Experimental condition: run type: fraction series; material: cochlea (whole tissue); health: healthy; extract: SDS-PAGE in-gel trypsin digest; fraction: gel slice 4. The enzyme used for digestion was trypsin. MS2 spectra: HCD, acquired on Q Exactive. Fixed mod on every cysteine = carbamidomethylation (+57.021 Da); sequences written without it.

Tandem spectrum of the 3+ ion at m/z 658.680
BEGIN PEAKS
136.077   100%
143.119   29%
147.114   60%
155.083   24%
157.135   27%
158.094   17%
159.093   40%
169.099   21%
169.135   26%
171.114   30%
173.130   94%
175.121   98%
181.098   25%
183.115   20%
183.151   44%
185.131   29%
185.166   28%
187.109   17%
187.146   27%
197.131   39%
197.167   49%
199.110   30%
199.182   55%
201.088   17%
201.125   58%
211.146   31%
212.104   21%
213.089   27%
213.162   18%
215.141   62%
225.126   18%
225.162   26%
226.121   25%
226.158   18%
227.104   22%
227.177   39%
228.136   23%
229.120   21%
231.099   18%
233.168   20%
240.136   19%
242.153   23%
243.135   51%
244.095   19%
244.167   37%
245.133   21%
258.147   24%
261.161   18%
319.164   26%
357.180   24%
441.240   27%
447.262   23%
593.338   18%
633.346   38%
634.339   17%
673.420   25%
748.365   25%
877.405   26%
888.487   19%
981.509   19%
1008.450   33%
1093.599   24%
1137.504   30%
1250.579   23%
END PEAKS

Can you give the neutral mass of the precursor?
It comes to 1973.018 Da, via (m/z − 1.00728) × 3.

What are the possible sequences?
IGPTELLIEMEDWKGDK
Confidence: high
Also possible: -

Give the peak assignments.
a2	143.12
y1	147.11
imm. W	159.09
b2	171.11
y3	319.16
int. PTEL	441.24
y4	447.26
b6-H2O	593.34
y5	633.35
y6	748.37
y7	877.41
y8	1008.45
y9	1137.50
y10	1250.58